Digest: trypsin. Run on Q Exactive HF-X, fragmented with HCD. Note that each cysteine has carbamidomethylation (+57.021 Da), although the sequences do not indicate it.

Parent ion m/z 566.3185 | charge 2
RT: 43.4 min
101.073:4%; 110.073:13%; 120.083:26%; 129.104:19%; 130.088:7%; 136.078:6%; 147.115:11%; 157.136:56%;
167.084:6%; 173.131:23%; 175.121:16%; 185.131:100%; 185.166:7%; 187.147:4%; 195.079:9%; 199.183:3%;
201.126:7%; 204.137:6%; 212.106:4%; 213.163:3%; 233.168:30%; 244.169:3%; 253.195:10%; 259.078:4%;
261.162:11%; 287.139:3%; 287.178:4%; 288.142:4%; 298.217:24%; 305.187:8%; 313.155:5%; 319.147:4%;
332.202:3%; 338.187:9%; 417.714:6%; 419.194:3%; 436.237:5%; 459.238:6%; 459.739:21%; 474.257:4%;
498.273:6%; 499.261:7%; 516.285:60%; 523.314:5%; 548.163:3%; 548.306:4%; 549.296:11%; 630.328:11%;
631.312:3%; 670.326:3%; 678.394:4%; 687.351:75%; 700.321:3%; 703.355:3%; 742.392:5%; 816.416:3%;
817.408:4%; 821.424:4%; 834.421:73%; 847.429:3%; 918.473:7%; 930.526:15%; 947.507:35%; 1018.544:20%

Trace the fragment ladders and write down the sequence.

The neutral mass calculated from the precursor m/z 566.3185 and charge 2+ is 1130.622 Da.

Beginning at water plus a proton (19.018), read the y ions from the C-terminus:
y1 147.115: +128.097 = K
y2 204.137: +57.022 = G
y3 305.187: +101.050 = T
y5 516.285: +211.098 = maybe N + P; order not shown
y6 630.328: +114.043 = N
y7 687.351: +57.023 = G
y8 834.421: +147.070 = F
y9 947.507: +113.086 = L/I
y10 1018.544: +71.037 = A
Mass difference, last y ion to MH+: 113.09 = L/I

b series | from N-terminus | start H+ (1.007):
b2 185.131: +184.124 = maybe A + L/I; order not shown
b3 298.217: +113.086 = L/I

These singly charged ions give only part of the sequence: LALFGN<gap 211.098>TGK. L = Leu or Ile.

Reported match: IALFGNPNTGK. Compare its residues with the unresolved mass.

The gap of 211.098 is PN, calculated 211.096.
Whole peptide: calculated 1130.608 Da, measured 1130.622.

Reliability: 0.99
Peak annotations: 120.083: imm F; 129.104: y1-H2O; 130.088: y1-NH3; 147.115: y1; 157.136: a2; 185.131: b2; 204.137: y2; 212.106: internal-NP; 233.168: internal-LF-CO; 261.162: internal-LF; 287.178: y3-H2O; 298.217: b3; 305.187: y3; 313.155: internal-PNT; 319.147: internal-FGN; 332.202: internal-ALF; 417.714: y8(2+); 474.257: y9(2+); 498.273: y5-H2O; 499.261: y5-NH3; 516.285: y5; 630.328: y6; 670.326: y7-NH3; 687.351: y7; 816.416: y8-H2O; 834.421: y8; 947.507: y9; 1018.544: y10